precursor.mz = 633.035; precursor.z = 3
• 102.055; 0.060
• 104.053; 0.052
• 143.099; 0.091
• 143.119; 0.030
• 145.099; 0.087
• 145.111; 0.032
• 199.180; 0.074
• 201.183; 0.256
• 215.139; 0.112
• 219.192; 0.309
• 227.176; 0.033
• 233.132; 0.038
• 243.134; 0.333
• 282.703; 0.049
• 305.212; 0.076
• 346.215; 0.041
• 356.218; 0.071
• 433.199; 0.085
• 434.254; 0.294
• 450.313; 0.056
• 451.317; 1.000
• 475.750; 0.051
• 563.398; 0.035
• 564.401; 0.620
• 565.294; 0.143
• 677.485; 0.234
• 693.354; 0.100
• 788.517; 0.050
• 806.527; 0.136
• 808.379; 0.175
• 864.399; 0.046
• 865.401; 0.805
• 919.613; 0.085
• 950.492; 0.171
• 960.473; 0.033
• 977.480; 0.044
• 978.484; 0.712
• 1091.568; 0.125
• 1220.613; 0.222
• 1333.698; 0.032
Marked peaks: 451.317 = y1 +K[+304.2054], 564.401 = y2 +I, 282.703 = y2 2+, 677.485 = y3 +L, 806.527 = y4 +E, 919.613 = y5 +L, 434.254 = b1 +[+304.2054]-E, 565.294 = b2 +M, 693.354 = b3 +Q, 808.379 = b4 +D, 865.401 = b5 +G, 978.484 = b6 +I, 1091.568 = b7 +L, 1220.613 = b8 +E, 1333.698 = b9 +L, 788.517 = y4-H2O, 960.473 = b6-H2O, 950.492 = a6, 199.180 = internal IL-CO, 215.139 = internal LE-CO, 227.176 = internal IL, 243.134 = internal LE, 356.218 = internal ILE, 102.055 = Imm-E, 104.053 = Imm-M, 305.212 = tag ion
Peptide matches:
  [+304.2054]-EMQDGILELIK[+304.2054] (confidence 0.99)
Modifications: an iTRAQ 8-plex tag on the N-terminus and an iTRAQ 8-plex tag on K11
Matched intensity: 83%
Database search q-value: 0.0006

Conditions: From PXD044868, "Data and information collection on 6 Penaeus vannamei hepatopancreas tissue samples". The sample was prepared from Penaeus vannamei. Experimental condition: material: hepatopancreas; treatment: white spot syndrome virus infection; time: 12 h post infection. Proteins were digested with trypsin. The instrument in this experiment was Q Exactive HF.